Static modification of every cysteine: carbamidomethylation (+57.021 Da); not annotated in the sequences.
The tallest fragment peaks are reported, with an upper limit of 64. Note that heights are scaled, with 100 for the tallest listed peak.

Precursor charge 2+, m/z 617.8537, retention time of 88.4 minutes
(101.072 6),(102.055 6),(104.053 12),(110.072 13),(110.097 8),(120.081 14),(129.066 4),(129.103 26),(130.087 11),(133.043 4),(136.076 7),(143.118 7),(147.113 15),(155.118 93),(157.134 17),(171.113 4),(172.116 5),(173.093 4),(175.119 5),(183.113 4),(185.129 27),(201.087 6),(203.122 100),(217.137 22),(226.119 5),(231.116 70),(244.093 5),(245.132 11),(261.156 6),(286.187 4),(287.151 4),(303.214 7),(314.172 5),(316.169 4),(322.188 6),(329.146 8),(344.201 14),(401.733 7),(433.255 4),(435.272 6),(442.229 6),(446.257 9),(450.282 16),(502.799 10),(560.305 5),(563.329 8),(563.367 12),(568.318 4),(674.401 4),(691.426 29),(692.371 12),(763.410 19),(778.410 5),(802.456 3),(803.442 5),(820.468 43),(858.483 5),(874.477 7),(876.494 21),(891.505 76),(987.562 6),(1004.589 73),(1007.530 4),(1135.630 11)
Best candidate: VMLAEQLFRK [very strong]
PTMs: none | Theoretical neutral mass: 1233.6904 Da | Precursor mass error: +2.0 ppm | Cleavages seen: 9 of 9 | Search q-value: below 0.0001 | Precursor neutral mass: 1233.693 Da
Assigned peaks: 147.113 -> y1+, 303.214 -> y2+, 450.282 -> y3+, 563.367 -> y4+, 691.426 -> y5+, 820.468 -> y6+, 891.505 -> y7+, 446.257 -> y7++, 1004.589 -> y8+, 502.799 -> y8++, 1135.630 -> y9+, 568.318 -> y9++, 231.116 -> b2+, 344.201 -> b3+, 129.103 -> y1-H2O+, 130.087 -> y1-NH3+, 286.187 -> y2-NH3+, 433.255 -> y3-NH3+, 674.401 -> y5-NH3+, 802.456 -> y6-H2O+, 803.442 -> y6-NH3+, 401.733 -> y6-H2O++, 874.477 -> y7-NH3+, 987.562 -> y8-NH3+, 203.122 -> a2+, 157.134 -> LA-CO internal, 173.093 -> AE-CO internal, 185.129 -> LA internal, 201.087 -> AE internal, 217.137 -> ML-CO internal, 245.132 -> ML internal, 314.172 -> LAE internal, 316.169 -> MLA internal, 329.146 -> AEQ internal, 442.229 -> LAEQ internal, 101.072 -> Q immonium, 102.055 -> E immonium, 104.053 -> M immonium, 120.081 -> F immonium

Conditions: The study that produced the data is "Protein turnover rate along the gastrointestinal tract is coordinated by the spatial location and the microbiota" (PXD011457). Sample source (organism): Mus musculus. The proteins underwent trypsin digestion. Ions fragmented via HCD.